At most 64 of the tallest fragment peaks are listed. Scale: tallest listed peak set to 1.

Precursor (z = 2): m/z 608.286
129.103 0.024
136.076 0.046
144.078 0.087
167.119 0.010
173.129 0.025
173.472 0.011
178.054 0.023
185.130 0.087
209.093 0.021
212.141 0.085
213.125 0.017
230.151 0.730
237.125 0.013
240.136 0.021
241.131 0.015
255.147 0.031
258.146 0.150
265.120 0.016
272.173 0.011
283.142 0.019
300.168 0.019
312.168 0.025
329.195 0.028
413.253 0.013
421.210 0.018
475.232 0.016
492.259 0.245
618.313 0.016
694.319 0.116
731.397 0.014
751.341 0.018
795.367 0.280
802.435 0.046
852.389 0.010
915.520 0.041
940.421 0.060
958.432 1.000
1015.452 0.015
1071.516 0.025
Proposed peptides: unassigned

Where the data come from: Source organism: Candidatus Kuenenia stuttgartensis. Cell extract of the anammox bacterium Kuenenia stuttgartiensis strain CSTR1 was separated by size exclusion chromatography into 0.5 mL fractions. Each fraction and the crude extract were analysed by shotgun proteomics to map protein elution profiles. Sample conditions: run type: fraction series; strain: CSTR1; material: cell extract; extract: size exclusion fraction F18 (0.5 mL); fraction: F18. Protease for the digest: trypsin. Which instrument and fragmentation? Orbitrap Fusion and HCD.